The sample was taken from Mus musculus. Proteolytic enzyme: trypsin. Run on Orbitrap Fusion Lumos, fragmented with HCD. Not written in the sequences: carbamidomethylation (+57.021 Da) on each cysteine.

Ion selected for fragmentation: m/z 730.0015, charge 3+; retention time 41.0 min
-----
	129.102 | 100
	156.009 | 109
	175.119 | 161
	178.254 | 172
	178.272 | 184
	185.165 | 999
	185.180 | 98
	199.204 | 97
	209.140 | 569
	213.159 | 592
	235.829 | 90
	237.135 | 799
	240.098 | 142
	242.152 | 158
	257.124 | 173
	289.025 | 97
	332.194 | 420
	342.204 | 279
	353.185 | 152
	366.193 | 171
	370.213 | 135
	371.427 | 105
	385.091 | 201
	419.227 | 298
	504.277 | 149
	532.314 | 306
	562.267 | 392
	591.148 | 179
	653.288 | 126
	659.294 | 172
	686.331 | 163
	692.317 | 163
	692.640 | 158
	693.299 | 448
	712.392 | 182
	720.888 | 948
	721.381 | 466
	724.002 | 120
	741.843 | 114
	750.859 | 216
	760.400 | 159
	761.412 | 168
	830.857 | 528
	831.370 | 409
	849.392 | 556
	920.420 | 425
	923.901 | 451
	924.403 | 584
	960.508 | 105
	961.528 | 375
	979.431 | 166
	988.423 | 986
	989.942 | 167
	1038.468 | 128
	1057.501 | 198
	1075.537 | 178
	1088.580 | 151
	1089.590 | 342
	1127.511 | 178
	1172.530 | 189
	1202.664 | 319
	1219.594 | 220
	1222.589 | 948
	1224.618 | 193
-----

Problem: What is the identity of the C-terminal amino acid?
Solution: It is arginine (R).

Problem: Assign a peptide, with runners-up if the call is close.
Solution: LVEWCEAKDHAGVMGESNR
Match confidence: very high, 99%
Runners-up: -

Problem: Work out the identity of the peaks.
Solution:
| m/z | ion |
|---|---|
| 175.119 | y1 |
| 562.267 | y5 |
| 693.299 | y6 |
| 849.392 | y8 |
| 920.420 | y9 |
| 1057.501 | y10 |
| 1172.530 | y11 |
| 686.331 | y13 2+ |
| 750.859 | y14 2+ |
| 830.857 | y15 2+ |
| 923.901 | y16 2+ |
| 988.423 | y17 2+ |
| 213.159 | b2 |
| 342.204 | b3 |
| 831.370 | y8-H2O |
| 741.843 | y14-H2O 2+ |
| 979.431 | y17-H2O 2+ |
| 185.165 | a2 |
| 724.002 | p-H2O 3+ |
| 924.403 | y16 2+ isotope |
Probably co-isolated: QQIQSIQQSIER, charge 2, m/z 729.39; its peaks: b2 257.124, y4 504.277, y6 760.400, y8 960.508, y9 1088.580